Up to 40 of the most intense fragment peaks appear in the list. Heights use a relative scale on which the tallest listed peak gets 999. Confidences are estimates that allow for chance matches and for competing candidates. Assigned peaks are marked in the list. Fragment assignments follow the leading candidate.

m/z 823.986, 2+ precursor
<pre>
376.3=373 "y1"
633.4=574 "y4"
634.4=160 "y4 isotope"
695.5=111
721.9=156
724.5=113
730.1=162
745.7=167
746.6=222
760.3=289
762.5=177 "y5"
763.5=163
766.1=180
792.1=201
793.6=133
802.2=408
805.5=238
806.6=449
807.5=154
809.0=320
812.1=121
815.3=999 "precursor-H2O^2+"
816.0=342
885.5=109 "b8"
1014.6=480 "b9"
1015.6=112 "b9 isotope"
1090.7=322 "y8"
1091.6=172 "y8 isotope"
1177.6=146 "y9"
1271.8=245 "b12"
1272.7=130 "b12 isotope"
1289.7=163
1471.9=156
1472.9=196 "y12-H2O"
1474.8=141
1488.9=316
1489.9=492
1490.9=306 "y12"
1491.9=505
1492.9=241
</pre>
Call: RLTVSSLQESGLK[TMT6plex]
Estimated probability: 0.99
Other candidates: n/a
PTMs: a TMT 6/10/11-plex tag on K13
Explained intensity: 43%
Species: Homo sapiens

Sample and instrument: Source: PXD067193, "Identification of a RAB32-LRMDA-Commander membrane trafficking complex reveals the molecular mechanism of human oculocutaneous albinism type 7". The sample is from Homo sapiens. Sample conditions: material: GFP-trap pulldown from cultured cells; treatment: GFP-trap pull-down; method: TMT 10plex, high-pH fractionated, SPS-MS3, Proteome Discoverer result file. Digestion protease: trypsin. Tandem mass spectra were obtained by CID. Low-resolution MS/MS; allow 0.5 m/z on fragment masses.